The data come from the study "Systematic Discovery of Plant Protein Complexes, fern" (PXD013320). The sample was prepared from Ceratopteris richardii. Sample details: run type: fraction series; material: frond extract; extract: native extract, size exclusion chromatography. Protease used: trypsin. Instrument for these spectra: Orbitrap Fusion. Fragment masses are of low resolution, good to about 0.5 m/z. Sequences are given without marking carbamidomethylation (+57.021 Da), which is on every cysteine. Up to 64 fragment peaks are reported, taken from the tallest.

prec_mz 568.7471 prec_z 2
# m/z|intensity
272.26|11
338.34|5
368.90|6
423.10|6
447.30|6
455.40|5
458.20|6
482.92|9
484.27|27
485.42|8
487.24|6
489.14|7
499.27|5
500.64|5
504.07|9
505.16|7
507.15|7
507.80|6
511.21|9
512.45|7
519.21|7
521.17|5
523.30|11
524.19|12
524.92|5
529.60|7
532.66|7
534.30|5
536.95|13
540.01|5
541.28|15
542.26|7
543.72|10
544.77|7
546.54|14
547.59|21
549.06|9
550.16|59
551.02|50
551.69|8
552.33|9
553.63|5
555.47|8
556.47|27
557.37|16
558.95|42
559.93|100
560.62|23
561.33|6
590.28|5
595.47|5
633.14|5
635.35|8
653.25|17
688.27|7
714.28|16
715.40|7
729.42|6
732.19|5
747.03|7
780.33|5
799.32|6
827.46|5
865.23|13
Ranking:
* DSGYTEPDPR: secure, 98%
PTMs: none; Molecular formula: C47H69N13O20; Calculated mass: 1135.4782 Da; Precursor mass error: +1.3 ppm; Share of listed intensity explained: 30%; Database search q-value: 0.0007; Source protein: ACT domain-containing protein (KP509_10G015100, A0A8T2TTJ6); Protein positions: 780-789; Observed mass: 1135.480 Da
Annotated peaks: 272.26 is y2 | 484.27 is y4 | 714.28 is y6 | 511.21 is y9++ | 423.10 is b4 | 524.19 is b5 | 653.25 is b6 | 865.23 is b8 | 732.19 is b7-H2O | 559.93 is p-H2O++ | 485.42 is y4 isotope | 715.40 is y6 isotope